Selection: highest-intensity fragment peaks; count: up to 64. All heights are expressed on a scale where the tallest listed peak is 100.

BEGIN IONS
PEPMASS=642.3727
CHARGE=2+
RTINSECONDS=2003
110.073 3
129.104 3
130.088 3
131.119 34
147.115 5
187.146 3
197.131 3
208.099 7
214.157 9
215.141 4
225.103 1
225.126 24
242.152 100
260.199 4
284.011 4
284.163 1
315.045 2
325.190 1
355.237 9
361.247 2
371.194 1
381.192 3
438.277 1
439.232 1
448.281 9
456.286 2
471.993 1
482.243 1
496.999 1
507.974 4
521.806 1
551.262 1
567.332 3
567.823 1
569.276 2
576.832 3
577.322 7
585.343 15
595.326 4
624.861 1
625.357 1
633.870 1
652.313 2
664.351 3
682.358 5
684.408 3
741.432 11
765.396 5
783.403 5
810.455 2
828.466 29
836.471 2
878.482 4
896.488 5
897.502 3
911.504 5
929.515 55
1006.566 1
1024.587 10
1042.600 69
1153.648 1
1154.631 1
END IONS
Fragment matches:
110.073,imm(H)
129.104,y(1)-H2O+
130.088,y(1)-NH3+
147.115,y(1)+
187.146,internal-LT-CO
197.131,internal-LT-H2O
214.157,a(2)+
215.141,internal-LT
225.103,internal-HS
225.126,b(2)-NH3+
242.152,b(2)+
260.199,y(2)+
355.237,b(3)+
361.247,y(3)+
381.192,internal-SGVH
438.277,b(4)-H2O+
439.232,internal-HSTI
448.281,y(4)+
456.286,b(4)+
521.806,y(10)++
567.332,y(5)-H2O+
576.832,y(11)-H2O++
577.322,y(11)-NH3++
585.343,y(5)+
684.408,y(6)+
741.432,y(7)+
810.455,y(8)-H2O+
828.466,y(8)+
836.471,b(8)+
911.504,y(9)-H2O+
929.515,y(9)+
1024.587,y(10)-H2O+
1042.600,y(10)+
Peptide call: LQLTSGVHSTIK
Confidence: 0.99
Modifications: none
Error: +4.9 ppm
Explained intensity: 79%
Protein match: Interferon-inducible protein AIM2 (AIM2, O14862)
Position in protein: 324-335
Taxon: Homo sapiens
Observed mass: 1282.731 Da
Stretches of unproven order: L1-Q2

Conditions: Sample species: Homo sapiens. The sample was digested using trypsin. How were the ions fragmented? By HCD.